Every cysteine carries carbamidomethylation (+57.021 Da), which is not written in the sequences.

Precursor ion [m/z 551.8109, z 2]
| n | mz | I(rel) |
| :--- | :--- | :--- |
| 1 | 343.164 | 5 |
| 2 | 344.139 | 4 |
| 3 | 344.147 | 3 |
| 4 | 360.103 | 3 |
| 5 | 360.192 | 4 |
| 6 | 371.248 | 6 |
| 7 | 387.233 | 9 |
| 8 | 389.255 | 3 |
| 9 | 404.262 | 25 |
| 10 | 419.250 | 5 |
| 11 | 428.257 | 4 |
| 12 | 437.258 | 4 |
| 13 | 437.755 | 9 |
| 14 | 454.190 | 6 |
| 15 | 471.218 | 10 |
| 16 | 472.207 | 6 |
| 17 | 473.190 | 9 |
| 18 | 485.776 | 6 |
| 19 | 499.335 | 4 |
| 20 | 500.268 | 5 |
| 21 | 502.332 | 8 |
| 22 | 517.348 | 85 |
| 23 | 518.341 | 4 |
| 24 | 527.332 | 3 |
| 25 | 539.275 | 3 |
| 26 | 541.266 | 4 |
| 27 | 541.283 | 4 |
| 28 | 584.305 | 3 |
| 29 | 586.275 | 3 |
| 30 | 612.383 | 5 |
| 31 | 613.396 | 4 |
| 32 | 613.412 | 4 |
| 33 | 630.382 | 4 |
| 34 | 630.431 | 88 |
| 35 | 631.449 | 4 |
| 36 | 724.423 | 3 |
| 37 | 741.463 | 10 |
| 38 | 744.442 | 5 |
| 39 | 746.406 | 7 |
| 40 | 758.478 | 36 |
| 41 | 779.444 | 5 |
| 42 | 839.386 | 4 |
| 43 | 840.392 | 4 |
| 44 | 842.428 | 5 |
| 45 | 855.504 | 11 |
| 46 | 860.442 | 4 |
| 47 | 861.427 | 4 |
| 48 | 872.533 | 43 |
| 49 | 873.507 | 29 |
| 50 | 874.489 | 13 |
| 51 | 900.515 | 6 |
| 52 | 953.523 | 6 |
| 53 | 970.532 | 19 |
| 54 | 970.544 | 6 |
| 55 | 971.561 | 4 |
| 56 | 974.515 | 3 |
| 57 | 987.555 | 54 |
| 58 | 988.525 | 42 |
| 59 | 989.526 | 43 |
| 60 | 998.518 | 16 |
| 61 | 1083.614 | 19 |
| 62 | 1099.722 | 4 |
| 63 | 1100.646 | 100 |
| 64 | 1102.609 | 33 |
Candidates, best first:
  IDN[+0.9840]Q[+0.9840]IITRK, 0.80
  IDN[+0.9840]QIITRK with an M+1 precursor, 0.15
What each peak is (top candidate):
  344.147 b(3)
  360.103 DN[+0.9840]Q[+0.9840] internal
  387.233 y(3)-NH3
  404.262 y(3)
  437.755 y(7)(2+)
  473.190 b(4)
  499.335 y(4)-H2O
  517.348 y(4)
  586.275 b(5)
  613.396 y(5)-NH3
  630.431 y(5)
  741.463 y(6)-H2O
  874.489 y(7)
  989.526 y(8)
  1102.609 prec

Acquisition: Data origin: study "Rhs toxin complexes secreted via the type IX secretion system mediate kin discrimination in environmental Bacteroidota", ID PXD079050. Species sampled: Chryseobacterium nematophagum. Recorded for this sample: material: culture supernatant (secreted proteins); genotype: wild type; time: overnight culture; extract: TCA precipitation. Protein cleavage by trypsin. These spectra were measured on timsTOF HT.